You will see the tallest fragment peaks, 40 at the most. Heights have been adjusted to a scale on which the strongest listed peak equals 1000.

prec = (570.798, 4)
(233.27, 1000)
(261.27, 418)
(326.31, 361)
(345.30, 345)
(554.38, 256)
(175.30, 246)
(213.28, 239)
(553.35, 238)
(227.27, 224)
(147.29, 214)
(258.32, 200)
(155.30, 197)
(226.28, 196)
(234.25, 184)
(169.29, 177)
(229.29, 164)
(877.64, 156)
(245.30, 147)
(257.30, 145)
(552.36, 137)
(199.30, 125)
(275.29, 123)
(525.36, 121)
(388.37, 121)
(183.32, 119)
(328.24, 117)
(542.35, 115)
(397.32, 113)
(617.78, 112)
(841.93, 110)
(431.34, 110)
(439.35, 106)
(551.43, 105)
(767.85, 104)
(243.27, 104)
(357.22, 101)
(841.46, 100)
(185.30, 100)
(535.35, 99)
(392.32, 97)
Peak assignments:
- 147.29: y(1) +K
- 275.29: y(2) +Q
- 388.37: y(3) +L
- 551.43: y(4) +Y
- 525.36: y(8)^2
- 767.85: y(12)^2
- 841.46: y(13)^2 +F
- 261.27: b(2) +IF
- 431.34: b(4) +LG
- 552.36: b(10)^2
- 257.30: y(2)-18
- 258.32: y(2)-17
- 243.27: b(2)-18
- 233.27: a(2)
Shortlist:
1. IFLGPAFDEIKHDM[Oxidation]VYLQK (99%)
Formula: C107H162N24O29S
Theoretical neutral mass: 2279.1660 Da
Matched intensity: 40%
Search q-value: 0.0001
From protein: Hexamerin 70c (Hex70c, A0A8U1C2Y4)
Protein positions: 519-537
Protein's organism: Apis mellifera
Neutral mass: 2279.163 Da

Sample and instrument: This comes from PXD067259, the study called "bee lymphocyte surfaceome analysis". Sample source (organism): Apis mellifera. Sample conditions: material: hemocytes; extract: cell-surface tryptic shaving peptides. Proteins were proteolysed with trypsin. For these measurements the instrument was Orbitrap Exploris 240 and fragmentation was done by HCD. Fragment tolerance: 0.5 m/z.